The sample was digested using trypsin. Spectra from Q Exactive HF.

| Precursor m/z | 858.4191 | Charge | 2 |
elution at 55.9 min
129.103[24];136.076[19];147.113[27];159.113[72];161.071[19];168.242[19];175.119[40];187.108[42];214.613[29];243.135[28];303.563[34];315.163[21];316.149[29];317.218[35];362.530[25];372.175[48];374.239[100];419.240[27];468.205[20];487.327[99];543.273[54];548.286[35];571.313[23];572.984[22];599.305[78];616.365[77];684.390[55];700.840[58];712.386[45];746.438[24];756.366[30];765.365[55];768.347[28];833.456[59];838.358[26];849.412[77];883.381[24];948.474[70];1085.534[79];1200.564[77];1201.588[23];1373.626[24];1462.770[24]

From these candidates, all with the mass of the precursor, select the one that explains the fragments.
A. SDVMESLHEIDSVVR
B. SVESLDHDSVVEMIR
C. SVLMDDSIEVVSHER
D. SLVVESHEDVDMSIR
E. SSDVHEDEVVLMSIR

The answer is B.

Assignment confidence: 0.99
Identified fragments:
159.113: a2
175.119: y1
187.108: b2
316.149: b3
419.240: y3
543.273: y9²⁺
548.286: y4
700.840: y12²⁺
756.366: y13-H2O²⁺
765.365: y13²⁺
768.347: b7
833.456: y7
849.412: precursor-H2O²⁺
883.381: b8
948.474: y8
1085.534: y9
1200.564: y10